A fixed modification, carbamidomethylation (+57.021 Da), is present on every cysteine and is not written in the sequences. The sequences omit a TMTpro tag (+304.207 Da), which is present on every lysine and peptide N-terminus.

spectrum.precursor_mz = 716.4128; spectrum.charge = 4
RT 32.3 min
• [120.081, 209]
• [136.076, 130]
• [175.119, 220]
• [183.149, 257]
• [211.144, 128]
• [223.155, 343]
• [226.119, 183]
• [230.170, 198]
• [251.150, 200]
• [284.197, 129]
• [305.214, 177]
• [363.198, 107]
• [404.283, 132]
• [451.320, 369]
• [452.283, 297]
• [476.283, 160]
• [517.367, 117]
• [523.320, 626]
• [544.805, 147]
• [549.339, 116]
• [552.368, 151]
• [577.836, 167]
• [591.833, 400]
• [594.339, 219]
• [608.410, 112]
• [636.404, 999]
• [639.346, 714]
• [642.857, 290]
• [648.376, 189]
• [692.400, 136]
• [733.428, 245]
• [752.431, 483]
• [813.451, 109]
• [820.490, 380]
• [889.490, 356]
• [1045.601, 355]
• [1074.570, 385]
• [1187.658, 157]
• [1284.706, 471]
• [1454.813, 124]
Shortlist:
1. FALPSPQHILGLPIGQHIYLSTR (confidence 99%)
PTMs: only the fixed ones
Theoretical neutral mass: 2861.6241 Da
Error: -0.7 ppm
Share of listed intensity explained: 83%
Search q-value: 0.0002
Species: Mus musculus
Fragment assignments: 175.119 -> y1 | 363.198 -> y3 | 476.283 -> y4 | 639.346 -> y5 | 752.431 -> y6 | 889.490 -> y7 | 1074.570 -> y9 | 1187.658 -> y10 | 1284.706 -> y11 | 642.857 -> y11^2 | 1454.813 -> y13 | 452.283 -> b1 | 523.320 -> b2 | 636.404 -> b3 | 820.490 -> b5 | 1045.601 -> b7 | 591.833 -> b8^2 | 648.376 -> b9^2 | 733.428 -> b11^2 | 608.410 -> a3 | 183.149 -> internal-LP-28 | 211.144 -> internal-LP | 223.155 -> internal-HI-28 | 226.119 -> internal-PQ | 251.150 -> internal-HI | 284.197 -> internal-ILG | 120.081 -> immonium F | 136.076 -> immonium Y | 305.214 -> intact tag

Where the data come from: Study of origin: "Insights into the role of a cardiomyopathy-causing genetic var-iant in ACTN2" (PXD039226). Sample species: Mus musculus. Recorded for this sample: strain: C57BL/6J; material: embryonic heart ventricle; time: embryonic day 15.5; multiplexed genotypes: wild type and homozygous Actn2 p.Met228Thr (6 each). The digest was prepared with trypsin. Recorded on Q Exactive HF.